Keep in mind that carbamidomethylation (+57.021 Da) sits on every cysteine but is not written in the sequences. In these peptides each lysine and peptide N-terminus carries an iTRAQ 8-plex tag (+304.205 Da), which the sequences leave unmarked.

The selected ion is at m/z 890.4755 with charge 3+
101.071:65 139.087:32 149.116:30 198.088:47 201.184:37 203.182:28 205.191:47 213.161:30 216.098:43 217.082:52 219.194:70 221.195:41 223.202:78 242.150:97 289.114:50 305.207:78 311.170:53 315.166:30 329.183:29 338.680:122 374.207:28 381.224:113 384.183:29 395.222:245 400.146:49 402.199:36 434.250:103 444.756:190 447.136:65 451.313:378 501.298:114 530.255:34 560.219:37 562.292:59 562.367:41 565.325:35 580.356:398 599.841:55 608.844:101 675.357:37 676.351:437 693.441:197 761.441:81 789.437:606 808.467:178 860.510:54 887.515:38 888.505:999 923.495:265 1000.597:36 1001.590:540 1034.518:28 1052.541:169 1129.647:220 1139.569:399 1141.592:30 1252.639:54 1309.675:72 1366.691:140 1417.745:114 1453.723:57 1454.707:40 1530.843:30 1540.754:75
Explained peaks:
101.07	immonium Q
198.09	internal QS-H2O
216.10	internal QS
217.08	internal SE
242.15	internal IQ
289.11	internal SSGG
311.17	internal IQS-H2O
315.17	internal SGGL
329.18	internal IQS
434.25	b1
447.14	internal SEDD
451.31	y1
580.36	y2
676.35	b3
693.44	y3
761.44	a4
789.44	b4
808.47	y4
860.51	a5
888.51	b5
923.50	y5
1001.59	b6
1034.52	y6-H2O
1052.54	y6
1129.65	b7
1139.57	y7
1252.64	y8
1309.68	y9
1366.69	y10
1417.75	b11
1453.72	y11
1530.84	b12
1540.75	y12
Plausible peptides:
#1 EQNIVIQSSGGLSEDDIEK (99%)
Bond coverage: 17 of 18
Precursor neutral mass: 2668.405 Da

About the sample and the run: Sample from Phaeodactylum tricornutum. Proteins were digested with trypsin. What were the spectra measured on? LTQ Orbitrap Velos.